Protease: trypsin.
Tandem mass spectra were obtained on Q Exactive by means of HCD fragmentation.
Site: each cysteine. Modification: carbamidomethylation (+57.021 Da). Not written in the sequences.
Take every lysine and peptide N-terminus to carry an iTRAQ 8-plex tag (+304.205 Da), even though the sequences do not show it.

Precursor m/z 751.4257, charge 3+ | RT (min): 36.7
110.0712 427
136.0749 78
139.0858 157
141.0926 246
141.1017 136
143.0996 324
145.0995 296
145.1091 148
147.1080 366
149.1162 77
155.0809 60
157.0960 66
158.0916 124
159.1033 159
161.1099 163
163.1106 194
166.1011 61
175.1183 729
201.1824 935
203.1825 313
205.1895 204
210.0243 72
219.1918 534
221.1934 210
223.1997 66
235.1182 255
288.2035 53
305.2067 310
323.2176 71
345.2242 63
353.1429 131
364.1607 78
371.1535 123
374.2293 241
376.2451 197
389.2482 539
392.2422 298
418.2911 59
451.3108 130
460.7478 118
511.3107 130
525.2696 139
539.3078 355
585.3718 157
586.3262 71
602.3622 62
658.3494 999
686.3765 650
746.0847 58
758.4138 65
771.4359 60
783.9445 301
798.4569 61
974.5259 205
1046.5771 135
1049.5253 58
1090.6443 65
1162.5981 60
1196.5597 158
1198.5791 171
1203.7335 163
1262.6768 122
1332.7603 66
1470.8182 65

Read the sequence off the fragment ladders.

The precursor is at m/z 751.4257, its charge is 3+, and its neutral mass is 2251.255 Da.

y series, read from the C-terminus, beginning at water plus a proton (19.018):
y1 175.1183: +156.1005 = R
y2 288.2035: +113.0852 = L/I
y3 389.2482: +101.0447 = T
y ion 658.3494: +269.1012 = a gap, not read here
y ion 1090.6443: +432.2949 = K(+304.21)
y ion 1203.7335: +113.0892 = L/I
y ion 1332.7603: +129.0268 = E
What is left from the last y ion to MH+: 919.50 = a gap, not read here

Series: b; read from: N-terminus; start: a proton (1.007):
b1 392.2422: +391.2349 = S with the terminal +304.21
b2 539.3078: +147.0656 = F
b3 686.3765: +147.0687 = F
b ion 1049.5253: +363.1488 = a gap, not read here
b ion 1162.5981: +113.0728 = L/I

Given the precursor mass, the b ion at 686.3765 and the y ion at 1332.7603 break bonds that are 234.13 apart: a gap, not read here

Sequence with mass gaps: SFF<234.13>ELK<269.1012>TLR. I and L are not distinguished.

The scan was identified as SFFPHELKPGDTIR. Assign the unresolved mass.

234.13 = PH (calculated 234.112)
269.1012 = PGD (calculated 269.101)
Peptide mass: 2251.257 Da (calculated).

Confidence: 99%
What each peak is:
| m/z | ion |
|---|---|
| 110.0712 | imm(H) |
| 155.0809 | internal-PG |
| 158.0916 | y(1)-NH3 |
| 175.1183 | y(1) |
| 235.1182 | internal-PH |
| 288.2035 | y(2) |
| 364.1607 | internal-PHE |
| 371.1535 | internal-PGDT |
| 389.2482 | y(3) |
| 392.2422 | b(1) |
| 460.7478 | b(5)^2 |
| 511.3107 | a(2) |
| 525.2696 | b(6)^2 |
| 539.3078 | b(2) |
| 602.3622 | y(8)^2 |
| 658.3494 | y(6) |
| 686.3765 | b(3) |
| 783.9445 | y(11)^2 |
| 974.5259 | b(12)-NH3^2 |
| 1049.5253 | b(6) |
| 1090.6443 | y(7) |
| 1162.5981 | b(7) |
| 1203.7335 | y(8) |
| 1332.7603 | y(9) |